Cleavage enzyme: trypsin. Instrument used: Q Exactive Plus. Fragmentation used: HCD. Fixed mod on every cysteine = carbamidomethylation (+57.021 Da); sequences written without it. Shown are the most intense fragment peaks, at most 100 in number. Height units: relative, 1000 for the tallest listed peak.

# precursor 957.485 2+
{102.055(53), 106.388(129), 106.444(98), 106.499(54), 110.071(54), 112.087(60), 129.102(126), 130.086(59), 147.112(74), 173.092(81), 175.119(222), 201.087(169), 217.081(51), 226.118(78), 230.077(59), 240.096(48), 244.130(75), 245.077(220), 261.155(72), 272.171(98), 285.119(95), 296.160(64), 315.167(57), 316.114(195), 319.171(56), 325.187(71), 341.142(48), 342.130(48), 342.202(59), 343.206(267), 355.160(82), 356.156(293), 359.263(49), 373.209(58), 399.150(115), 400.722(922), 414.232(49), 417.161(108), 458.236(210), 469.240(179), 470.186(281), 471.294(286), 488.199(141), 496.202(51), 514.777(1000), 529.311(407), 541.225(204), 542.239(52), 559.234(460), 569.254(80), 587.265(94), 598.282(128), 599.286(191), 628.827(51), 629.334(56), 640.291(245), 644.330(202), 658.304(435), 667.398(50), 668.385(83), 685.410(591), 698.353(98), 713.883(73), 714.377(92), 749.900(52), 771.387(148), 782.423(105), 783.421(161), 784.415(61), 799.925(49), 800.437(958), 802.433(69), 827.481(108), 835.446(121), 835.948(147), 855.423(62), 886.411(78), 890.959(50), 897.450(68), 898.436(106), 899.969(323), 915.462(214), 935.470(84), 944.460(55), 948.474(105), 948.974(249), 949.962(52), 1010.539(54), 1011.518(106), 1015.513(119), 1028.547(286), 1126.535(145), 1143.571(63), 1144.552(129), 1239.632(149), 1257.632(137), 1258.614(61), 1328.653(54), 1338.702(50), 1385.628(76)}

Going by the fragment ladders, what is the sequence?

The 2+ precursor ion, m/z 957.485, has neutral mass 1912.955 Da.

From a start of water plus a proton (19.018), the y ions read from the C-terminal end:
y1 175.119: +156.101 = R
y3 319.171: +144.052 = a gap, perhaps G + S
y5 529.311: +210.140 = a gap, perhaps L/I + P
y6 685.410: +156.099 = R
y7 800.437: +115.027 = D
y8 915.462: +115.025 = a gap consistent with D
y9 1028.547: +113.085 = L/I
y10 1143.571: +115.024 = D
From: last y ion; to: whole peptide (MH+); difference: 770.39 = residues left unassigned

b ions, from the N-terminus, starting at a proton (1.007):
b2 245.077: +244.070 = a gap, perhaps D + E, or M(+15.99) + P
b3 316.114: +71.037 = A
b4 417.161: +101.047 = T
b5 488.199: +71.038 = A
b6 559.234: +71.035 = A
b7 658.304: +99.070 = V
b8 771.387: +113.083 = L/I
b9 886.411: +115.024 = D

So far the sequence reads (244.070 Da)ATAAVLDL(115.025 Da)DR(210.140 Da)(144.052 Da)R, with masses in place of the unread parts. L is written for L/I.

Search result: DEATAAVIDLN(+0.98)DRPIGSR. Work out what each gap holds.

The gap of 244.070 is DE, calculated 244.070.
The gap of 115.025 is N(+0.98), calculated 115.027.
The gap of 210.140 is PI, calculated 210.137.
The gap of 144.052 is GS, calculated 144.053.
Calculated mass 1912.949 Da; observed 1912.955 Da.

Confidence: 0.99
Assignments: 175.12 -> y1 | 319.17 -> y3 | 529.31 -> y5 | 685.41 -> y6 | 800.44 -> y7 | 915.46 -> y8 | 1028.55 -> y9 | 514.78 -> y9^2+ | 1143.57 -> y10 | 628.83 -> y11^2+ | 713.88 -> y13^2+ | 799.93 -> y15^2+ | 835.45 -> y16^2+ | 899.97 -> y17^2+ | 245.08 -> b2 | 316.11 -> b3 | 417.16 -> b4 | 488.20 -> b5 | 559.23 -> b6 | 658.30 -> b7 | 771.39 -> b8 | 886.41 -> b9 | 667.40 -> y6-18 | 668.39 -> y6-17 | 782.42 -> y7-18 | 897.45 -> y8-18 | 898.44 -> y8-17 | 1010.54 -> y9-18 | 1011.52 -> y9-17 | 1239.63 -> y11-17 | 1338.70 -> y12-17 | 890.96 -> y17-18^2+ | 399.15 -> b4-18 | 470.19 -> b5-18 | 541.23 -> b6-18 | 640.29 -> b7-18 | 217.08 -> a2 | 948.47 -> precursor-18^2+ | 948.97 -> precursor-17^2+ | 173.09 -> AT internal | 201.09 -> EA internal | 226.12 -> ATA-18 internal | 244.13 -> ATA internal | 315.17 -> ATAA internal | 342.20 -> IDL internal | 102.06 -> E immonium | 112.09 -> R-17 immonium | 629.33 -> y11^2+ M+1 | 835.95 -> y16^2+ M+1